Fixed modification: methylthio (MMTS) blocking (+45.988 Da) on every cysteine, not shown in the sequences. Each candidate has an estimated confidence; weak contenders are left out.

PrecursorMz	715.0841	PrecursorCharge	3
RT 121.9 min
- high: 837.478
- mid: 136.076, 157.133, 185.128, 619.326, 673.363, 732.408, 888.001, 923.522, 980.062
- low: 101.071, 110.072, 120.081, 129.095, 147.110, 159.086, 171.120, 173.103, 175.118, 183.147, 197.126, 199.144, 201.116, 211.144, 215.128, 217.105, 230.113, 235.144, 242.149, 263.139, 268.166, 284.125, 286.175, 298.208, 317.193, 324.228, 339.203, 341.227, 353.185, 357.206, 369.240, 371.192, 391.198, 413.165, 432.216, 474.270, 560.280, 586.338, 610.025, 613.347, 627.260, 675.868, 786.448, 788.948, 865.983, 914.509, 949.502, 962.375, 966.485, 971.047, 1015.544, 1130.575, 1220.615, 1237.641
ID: AILATPILIPENQRPPFPR
ID confidence: confident
Next best: nothing close
Precursor error: -0.4 ppm | Intensity explained: 60% | Bond coverage: 10 of 18 | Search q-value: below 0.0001 | Source protein: Cadherin-13 (CDH13, P33150) | Residues: 139-157 | Taxon: Gallus gallus | Stretches of unproven order: A1-I2, P10-R14, P15-P18
Assignments: 101.071 (Imm-Q), 120.081 (Imm-F), 157.133 (a2), 175.118 (y1), 185.128 (b2), 211.144 (int. PI), 268.166 (int. LAT-H2O), 286.175 (int. LAT), 298.208 (b3), 324.228 (int. PIL), 613.347 (y5), 619.326 (y10^2), 675.868 (y11^2), 732.408 (y12^2), 788.948 (y13^2), 837.478 (y14^2), 888.001 (y15^2), 914.509 (y16-H2O^2), 923.522 (y16^2), 971.047 (y17-H2O^2), 980.062 (y17^2), 1220.615 (y10-NH3), 1237.641 (y10)

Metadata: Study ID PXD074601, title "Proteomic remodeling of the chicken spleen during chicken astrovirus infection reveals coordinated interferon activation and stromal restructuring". Organism of origin: Gallus gallus. Experimental condition: strain: specific-pathogen-free White Leghorn; material: spleen; time: 4 days post-infection. The digest was prepared with trypsin. Analysis was carried out on Q Exactive.